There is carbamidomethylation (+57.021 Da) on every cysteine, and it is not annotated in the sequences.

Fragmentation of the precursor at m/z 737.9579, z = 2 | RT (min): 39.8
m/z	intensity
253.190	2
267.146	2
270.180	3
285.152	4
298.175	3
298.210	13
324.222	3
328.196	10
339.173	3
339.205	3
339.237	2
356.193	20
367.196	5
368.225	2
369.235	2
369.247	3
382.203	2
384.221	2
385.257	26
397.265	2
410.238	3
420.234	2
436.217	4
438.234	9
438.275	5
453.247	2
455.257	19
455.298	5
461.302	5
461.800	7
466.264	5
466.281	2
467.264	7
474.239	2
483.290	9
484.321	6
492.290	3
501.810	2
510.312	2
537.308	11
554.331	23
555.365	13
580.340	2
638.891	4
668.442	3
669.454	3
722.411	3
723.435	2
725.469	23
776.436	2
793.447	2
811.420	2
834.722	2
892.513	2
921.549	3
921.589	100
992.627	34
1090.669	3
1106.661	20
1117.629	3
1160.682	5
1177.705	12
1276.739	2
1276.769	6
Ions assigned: y3 at 385.257; y4 at 484.321; y5 at 555.365; y6 at 668.442; y7 at 725.469; y9 at 921.589; y9^2 at 461.302; y10 at 992.627; y11 at 1106.661; y12 at 1177.705; y13 at 1276.769; y13^2 at 638.891; b3 at 298.210; b4 at 369.247; b5 at 483.290; b6 at 554.331; b12 at 1090.669; y3-NH3 at 368.225; y12-NH3 at 1160.682; b5-NH3 at 466.264; b6-NH3 at 537.308; a5 at 455.298; int(VVA) at 270.180; int(VANA) at 356.193; int(VVAN) at 384.221; int(PVGLA) at 438.275
Sequence: VVVANAPVGLAVPIR
Match confidence: confident
Other candidates: nothing close
Modifications: none; Elemental formula: C68H119N19O17; Monoisotopic mass: 1473.9031 Da; Intensity explained: 73%; Protein: histidine kinase (CCNA_03675, A0A0H3CCT3); Location: 84-98; Taxon: Caulobacter vibrioides; Measured neutral mass: 1473.901 Da

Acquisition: The sample comes from Caulobacter vibrioides NA1000. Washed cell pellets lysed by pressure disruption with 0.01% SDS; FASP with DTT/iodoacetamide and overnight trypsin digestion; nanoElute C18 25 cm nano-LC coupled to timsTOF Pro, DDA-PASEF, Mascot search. Recorded for this sample: strain: NA1000; material: whole cells. The proteins underwent trypsin digestion. What were the spectra measured on? timsTOF Pro.